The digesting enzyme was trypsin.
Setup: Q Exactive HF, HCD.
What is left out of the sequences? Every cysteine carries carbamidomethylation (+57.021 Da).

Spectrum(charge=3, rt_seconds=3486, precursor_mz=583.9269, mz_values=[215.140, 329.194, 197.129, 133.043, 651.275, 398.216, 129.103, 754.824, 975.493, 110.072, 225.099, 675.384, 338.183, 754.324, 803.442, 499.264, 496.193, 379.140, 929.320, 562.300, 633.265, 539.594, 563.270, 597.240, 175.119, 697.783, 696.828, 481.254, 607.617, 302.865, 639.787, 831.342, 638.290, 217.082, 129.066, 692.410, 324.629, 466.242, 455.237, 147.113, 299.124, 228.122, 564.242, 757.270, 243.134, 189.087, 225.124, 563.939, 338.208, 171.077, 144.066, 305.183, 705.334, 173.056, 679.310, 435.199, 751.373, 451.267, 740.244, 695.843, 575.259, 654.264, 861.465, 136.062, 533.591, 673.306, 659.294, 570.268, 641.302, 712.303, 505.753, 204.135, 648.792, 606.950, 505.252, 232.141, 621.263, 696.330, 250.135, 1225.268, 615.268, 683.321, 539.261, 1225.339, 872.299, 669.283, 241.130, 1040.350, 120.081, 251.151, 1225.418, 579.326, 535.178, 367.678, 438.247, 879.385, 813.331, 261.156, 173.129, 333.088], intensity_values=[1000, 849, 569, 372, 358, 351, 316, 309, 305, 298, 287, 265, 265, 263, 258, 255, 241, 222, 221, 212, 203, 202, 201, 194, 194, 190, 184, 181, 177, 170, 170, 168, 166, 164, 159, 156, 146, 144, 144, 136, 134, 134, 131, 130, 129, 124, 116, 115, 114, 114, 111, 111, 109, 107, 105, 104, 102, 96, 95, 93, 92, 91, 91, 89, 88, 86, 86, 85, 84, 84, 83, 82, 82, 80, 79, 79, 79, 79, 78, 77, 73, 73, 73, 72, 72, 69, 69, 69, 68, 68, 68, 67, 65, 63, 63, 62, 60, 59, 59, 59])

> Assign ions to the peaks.
175.12 (y1 +R), 232.14 (y2 +G), 329.19 (y3 +P), 496.19 (y4 +S[Phospho]), 597.24 (y5 +T), 299.12 (y5++), 757.27 (y6 +C), 379.14 (y6++), 872.30 (y7 +D), 929.32 (y8 +G), 654.26 (y11++ +HLQ), 697.78 (y12++ +S), 754.32 (y13++ +L), 243.13 (b2 +EI), 398.22 (y4-H3PO4), 499.26 (y5-H3PO4), 250.14 (y5-H3PO4++), 659.29 (y6-H3PO4), 740.24 (y6-NH3), 831.34 (y8-H3PO4), 1040.35 (y9-NH3), 648.79 (y12-H3PO4++), 705.33 (y13-H3PO4++), 225.12 (b2-H2O), 338.21 (b3-H2O), 562.30 (b5-H2O), 675.38 (b6-H2O), 803.44 (b7-H2O), 975.49 (b9-H2O), 215.14 (a2), 173.06 (GD internal), 225.10 (SH internal), 251.15 (HL internal), 333.09 (GDC internal), 338.18 (LSH internal), 451.27 (ILSH internal), 466.24 (SHLQ internal), 110.07 (imm H), 133.04 (imm C(cam)), 754.82 (y13++ M+1)

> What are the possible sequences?
EILSHLQGDCTS[Phospho]PGR
ID confidence: 99%